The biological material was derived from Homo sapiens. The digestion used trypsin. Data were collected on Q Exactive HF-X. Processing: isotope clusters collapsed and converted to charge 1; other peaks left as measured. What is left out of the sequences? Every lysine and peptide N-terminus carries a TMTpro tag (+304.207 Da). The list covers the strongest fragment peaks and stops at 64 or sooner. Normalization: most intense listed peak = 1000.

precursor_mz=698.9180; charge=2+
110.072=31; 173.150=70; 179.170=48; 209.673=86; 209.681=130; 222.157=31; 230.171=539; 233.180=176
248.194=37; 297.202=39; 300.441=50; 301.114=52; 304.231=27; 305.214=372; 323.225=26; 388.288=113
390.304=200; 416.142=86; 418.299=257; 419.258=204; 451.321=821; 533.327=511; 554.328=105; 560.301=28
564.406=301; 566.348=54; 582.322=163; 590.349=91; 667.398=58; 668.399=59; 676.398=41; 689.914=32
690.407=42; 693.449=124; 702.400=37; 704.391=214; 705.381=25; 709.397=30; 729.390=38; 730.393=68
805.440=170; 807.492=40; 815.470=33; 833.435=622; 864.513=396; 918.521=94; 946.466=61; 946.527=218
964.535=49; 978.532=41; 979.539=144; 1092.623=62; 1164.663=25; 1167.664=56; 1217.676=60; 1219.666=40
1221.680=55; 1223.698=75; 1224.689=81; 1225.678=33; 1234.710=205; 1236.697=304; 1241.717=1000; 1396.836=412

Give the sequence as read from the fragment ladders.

A precursor at m/z 698.9180 with charge 2+ means a neutral mass of 1395.821 Da.

y ladder, read from the C-terminal end, beginning with water plus a proton (19.018):
y1 451.321: +432.303 = K(+304.21)
y2 564.406: +113.085 = L/I
y3 693.449: +129.043 = E
y4 807.492: +114.043 = N
y5 864.513: +57.021 = G
y6 979.539: +115.026 = D
Delta (MH+ - last y): 417.29 = L/I with the terminal +304.21

b ladder as read from the N-terminus, with a proton (1.007) as the base:
b1 418.299: +417.292 = L/I with the terminal +304.21
b2 533.327: +115.028 = D
b3 590.349: +57.022 = G
b4 704.391: +114.042 = N
b5 833.435: +129.044 = E
b6 946.527: +113.092 = L/I
Subtract the last b ion from the whole peptide (MH+, less water): 432.29 = K(+304.21)

The peptide assignment is LDGNEIK, for which the calculated mass is 1395.822 Da. These steps cannot tell L from I.

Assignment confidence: secure
Ion assignments:
mz,ion
301.114,int(GNE)
305.214,whole tag
390.304,a(1)
416.142,int(DGNE)
418.299,b(1)
451.321,y(1)
533.327,b(2)
564.406,y(2)
590.349,b(3)
676.398,a(4)
689.914,parent-H2O 2+
690.407,parent-NH3 2+
693.449,y(3)
704.391,b(4)
805.440,a(5)
807.492,y(4)
833.435,b(5)
864.513,y(5)
918.521,a(6)
946.527,b(6)
979.539,y(6)
1396.836,parent